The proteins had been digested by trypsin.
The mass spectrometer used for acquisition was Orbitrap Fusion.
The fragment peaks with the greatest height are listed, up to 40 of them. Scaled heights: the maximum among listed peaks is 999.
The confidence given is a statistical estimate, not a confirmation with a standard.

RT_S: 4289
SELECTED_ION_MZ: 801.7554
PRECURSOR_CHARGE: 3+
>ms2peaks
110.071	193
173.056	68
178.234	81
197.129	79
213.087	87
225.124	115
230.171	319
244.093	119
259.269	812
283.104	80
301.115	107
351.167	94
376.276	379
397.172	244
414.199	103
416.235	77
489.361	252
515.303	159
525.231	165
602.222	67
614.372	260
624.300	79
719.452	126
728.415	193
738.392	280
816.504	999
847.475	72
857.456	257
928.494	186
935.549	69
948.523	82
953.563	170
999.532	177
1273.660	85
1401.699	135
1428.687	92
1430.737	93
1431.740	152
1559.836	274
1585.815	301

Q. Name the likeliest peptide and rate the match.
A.
#1 (tmt)-GEVVNEAAMPDLTDDQLK(tmt) (very strong)

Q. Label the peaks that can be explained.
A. 230.171 cleaved tag | 376.276 y1 | 414.199 int(VNEA) | 416.235 b2 | 489.361 y2 | 515.303 b3 | 614.372 b4 | 728.415 b5 | 738.392 y11^2 | 847.475 y5 | 857.456 b6 | 928.494 b7 | 948.523 y6 | 999.532 b8

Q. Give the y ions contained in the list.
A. y1, y2, y5, y6 and y11.

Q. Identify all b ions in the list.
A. b2, b3, b4, b5, b6, b7 and b8.

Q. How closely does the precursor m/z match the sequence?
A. Computed m/z 801.7541, giving +1.6 ppm error.